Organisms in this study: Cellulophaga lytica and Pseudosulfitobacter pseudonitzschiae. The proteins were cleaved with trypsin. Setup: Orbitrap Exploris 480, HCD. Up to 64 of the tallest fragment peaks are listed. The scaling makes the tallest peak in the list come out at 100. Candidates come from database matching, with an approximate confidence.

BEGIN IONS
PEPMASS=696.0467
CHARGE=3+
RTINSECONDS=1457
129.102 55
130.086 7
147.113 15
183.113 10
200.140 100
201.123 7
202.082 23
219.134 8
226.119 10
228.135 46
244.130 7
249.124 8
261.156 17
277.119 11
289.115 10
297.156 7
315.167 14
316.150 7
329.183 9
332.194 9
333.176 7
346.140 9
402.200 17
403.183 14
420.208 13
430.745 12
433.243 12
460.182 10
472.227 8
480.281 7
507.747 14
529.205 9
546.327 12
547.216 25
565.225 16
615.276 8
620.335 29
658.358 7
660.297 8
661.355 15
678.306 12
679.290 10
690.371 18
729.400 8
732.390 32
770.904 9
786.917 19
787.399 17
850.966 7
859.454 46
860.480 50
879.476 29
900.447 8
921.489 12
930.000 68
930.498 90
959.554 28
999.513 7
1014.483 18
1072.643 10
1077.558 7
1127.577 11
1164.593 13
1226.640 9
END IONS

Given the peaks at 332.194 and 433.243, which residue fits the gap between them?
The gap is 101.049, which matches threonine (T), residue mass 101.048.

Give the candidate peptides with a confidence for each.
NITGKDAENALVKADITANK
Posterior probability: 99%

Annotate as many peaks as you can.
y1-H2O	129.102
y1-NH3	130.086
y1	147.113
a2	200.140
b2	228.135
y2-NH3	244.130
y2	261.156
b6^2	315.167
b3	329.183
y3	332.194
internal TGKD	402.200
y8^2	430.745
y4	433.243
b9^2	472.227
y9^2	480.281
b10^2	507.747
y5	546.327
y18^3	620.335
y6	661.355
precursor-NH3^3	690.371
y14^2	729.400
y7	732.390
b15^2	770.904
y15^2	786.917
y16^2	850.966
y8	860.480
y17^2	879.476
y18-NH3^2	921.489
y18^2	930.000
y18^2 isotope	930.498
y9	959.554
b10	1014.483
y10	1072.643
b11	1127.577
b12	1226.640